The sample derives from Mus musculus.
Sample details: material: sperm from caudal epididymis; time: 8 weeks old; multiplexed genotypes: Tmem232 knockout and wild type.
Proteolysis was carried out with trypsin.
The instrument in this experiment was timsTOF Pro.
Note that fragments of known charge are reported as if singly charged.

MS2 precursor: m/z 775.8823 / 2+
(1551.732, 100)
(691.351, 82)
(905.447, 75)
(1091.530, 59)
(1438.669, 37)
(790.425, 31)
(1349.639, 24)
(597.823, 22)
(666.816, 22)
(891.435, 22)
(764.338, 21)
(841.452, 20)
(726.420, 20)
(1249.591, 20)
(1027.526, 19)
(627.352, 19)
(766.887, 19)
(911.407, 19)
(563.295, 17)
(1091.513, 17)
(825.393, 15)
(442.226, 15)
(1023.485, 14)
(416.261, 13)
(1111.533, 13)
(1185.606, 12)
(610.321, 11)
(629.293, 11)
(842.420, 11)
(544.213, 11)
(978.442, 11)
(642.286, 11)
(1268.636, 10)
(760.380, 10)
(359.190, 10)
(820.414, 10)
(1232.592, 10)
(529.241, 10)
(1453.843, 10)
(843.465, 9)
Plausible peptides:
1. SLTGTWDVQM[Oxidation]LQR: high
Mods: oxidation on M10; Intensity explained: 51%; Cleavages seen: 8 of 12; Organism: Mus musculus; Neutral mass: 1549.750 Da; Residues the ladder does not order: S1-T3, L11-R13
Fragment matches:
(1551.732, 100) "unknown"
(691.351, 82) "y(5)"
(905.447, 75) "y(7)"
(1091.530, 59) "y(8)"
(1438.669, 37) "unknown"
(790.425, 31) "y(6)"
(1349.639, 24) "unknown"
(597.823, 22) "unknown"
(666.816, 22) "y(11)-H2O²⁺"
(891.435, 22) "unknown"
(764.338, 21) "unknown"
(841.452, 20) "y(7)-CH4SO"
(726.420, 20) "y(6)-CH4SO"
(1249.591, 20) "y(10)"
(1027.526, 19) "y(8)-CH4SO"
(627.352, 19) "y(5)-CH4SO"
(766.887, 19) "precursor-H2O²⁺"
(911.407, 19) "unknown"
(563.295, 17) "y(4)"
(1091.513, 17) "unknown"
(825.393, 15) "unknown"
(442.226, 15) "b(5)-H2O"
(1023.485, 14) "unknown"
(416.261, 13) "y(3)"
(1111.533, 13) "unknown"
(1185.606, 12) "unknown"
(610.321, 11) "unknown"
(629.293, 11) "unknown"
(842.420, 11) "unknown"
(544.213, 11) "unknown"
(978.442, 11) "unknown"
(642.286, 11) "unknown"
(1268.636, 10) "unknown"
(760.380, 10) "unknown"
(359.190, 10) "b(4)"
(820.414, 10) "unknown"
(1232.592, 10) "unknown"
(529.241, 10) "internal-WDVQ"
(1453.843, 10) "unknown"
(843.465, 9) "unknown"